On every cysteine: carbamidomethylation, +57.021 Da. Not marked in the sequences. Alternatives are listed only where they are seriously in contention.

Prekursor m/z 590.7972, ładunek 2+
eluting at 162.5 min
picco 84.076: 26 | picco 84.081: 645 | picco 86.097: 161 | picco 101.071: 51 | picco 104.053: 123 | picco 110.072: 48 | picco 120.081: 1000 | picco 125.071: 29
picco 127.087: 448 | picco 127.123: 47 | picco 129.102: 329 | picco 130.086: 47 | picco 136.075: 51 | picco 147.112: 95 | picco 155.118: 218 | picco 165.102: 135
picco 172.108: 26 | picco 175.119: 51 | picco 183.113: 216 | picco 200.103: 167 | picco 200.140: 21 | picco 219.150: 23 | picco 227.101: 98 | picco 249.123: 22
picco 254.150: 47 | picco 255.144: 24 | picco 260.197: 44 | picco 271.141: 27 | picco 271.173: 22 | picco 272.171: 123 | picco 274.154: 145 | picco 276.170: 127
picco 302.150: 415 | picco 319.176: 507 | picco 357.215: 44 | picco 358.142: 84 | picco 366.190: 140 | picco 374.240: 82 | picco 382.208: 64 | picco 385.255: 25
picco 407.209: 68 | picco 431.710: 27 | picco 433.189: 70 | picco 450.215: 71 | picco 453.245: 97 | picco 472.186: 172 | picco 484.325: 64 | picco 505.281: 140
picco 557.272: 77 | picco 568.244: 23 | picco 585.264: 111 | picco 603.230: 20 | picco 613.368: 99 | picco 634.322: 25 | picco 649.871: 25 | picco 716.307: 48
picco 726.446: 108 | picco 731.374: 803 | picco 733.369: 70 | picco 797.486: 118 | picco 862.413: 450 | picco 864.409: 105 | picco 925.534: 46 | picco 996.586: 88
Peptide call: [Carbamyl]-FKMPEMNIK [0.98]
PTMs: carbamylation on the N-terminus
Molecular formula: C52H85N13O14S2
Cleavages seen: 7 of 8
Protein match: Neuroblast differentiation-associated protein AHNAK (AHNAK, Q09666)
Fragment matches:
84.081  imm. K-NH3
86.097  imm. L/I
104.053  imm. M
120.081  imm. F
129.102  y1-H2O
130.086  y1-NH3
147.112  y1
227.101  int. PE
260.197  y2
302.150  b2-NH3
319.176  b2
357.215  y3-NH3
358.142  int. MPE
366.190  y6²⁺
374.240  y3
431.710  y7²⁺
433.189  b3-NH3
450.215  b3
472.186  int. PEMN
505.281  y4
585.264  int. PEMNI
634.322  y5
731.374  y6
862.413  y7

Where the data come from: Sampled organism(s): Homo sapiens. Sample conditions: strain: LoVo. Enzyme used for proteolysis: trypsin. Fragmented using HCD.